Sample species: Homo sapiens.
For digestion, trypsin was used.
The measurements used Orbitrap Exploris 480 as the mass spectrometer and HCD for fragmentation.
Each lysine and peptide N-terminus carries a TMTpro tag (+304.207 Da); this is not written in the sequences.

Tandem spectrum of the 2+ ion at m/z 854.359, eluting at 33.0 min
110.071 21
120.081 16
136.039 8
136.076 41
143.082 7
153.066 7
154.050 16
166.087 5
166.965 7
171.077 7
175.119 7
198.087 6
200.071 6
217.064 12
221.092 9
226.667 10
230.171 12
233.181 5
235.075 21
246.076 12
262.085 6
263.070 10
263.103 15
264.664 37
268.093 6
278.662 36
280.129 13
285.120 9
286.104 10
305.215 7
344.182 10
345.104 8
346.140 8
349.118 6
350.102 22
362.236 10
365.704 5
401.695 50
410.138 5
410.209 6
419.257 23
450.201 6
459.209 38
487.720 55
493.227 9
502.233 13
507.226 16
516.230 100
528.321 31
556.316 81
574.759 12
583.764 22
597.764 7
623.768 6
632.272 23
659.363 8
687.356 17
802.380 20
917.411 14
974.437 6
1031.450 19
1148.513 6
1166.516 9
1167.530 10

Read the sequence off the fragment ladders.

Precursor (2+) at m/z 854.359: neutral mass 1706.703 Da.

We read the b series from the N-terminus, starting from a proton (1.007):
b1 362.236: +361.229 = G with the terminal +304.21
b2 419.257: +57.021 = G
b3 556.316: +137.059 = H
b4 687.356: +131.040 = M
b5 802.380: +115.024 = D
b6 917.411: +115.031 = D
b7 974.437: +57.026 = G
b8 1031.450: +57.013 = G
How far from the last b ion to MH+ minus water? 658.25 = an unassigned stretch

Combined: GGHMDDGG[658.25]. These steps give only the mass of each gap.

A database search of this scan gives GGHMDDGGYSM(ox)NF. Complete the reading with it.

The gap of 658.25 is YSM(ox)NF, calculated 658.242.
Total: 1706.699 Da calculated, 1706.703 Da from the precursor.

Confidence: very strong, 99%
Peak annotations: {"immonium H": 110.071, "immonium F": 120.081, "immonium Y": 136.076, "y1": 166.087, "internal-SM(ox)-H2O": 217.064, "internal-GY": 221.092, "internal-SM(ox)": 235.075, "internal-M(ox)N": 262.085, "y2-NH3": 263.103, "y2": 280.129, "intact tag": 305.215, "internal-DDGG": 345.104, "internal-SM(ox)N": 349.118, "b1": 362.236, "y3-NH3": 410.138, "b2": 419.257, "b6-H2O^2": 450.201, "b6^2": 459.209, "b7^2": 487.720, "b8-H2O^2": 507.226, "b8^2": 516.230, "a3": 528.321, "b3": 556.316, "b9^2": 597.764, "b10-H2O^2": 632.272, "a4": 659.363, "b4": 687.356, "b5": 802.380, "b6": 917.411, "b7": 974.437, "b8": 1031.450}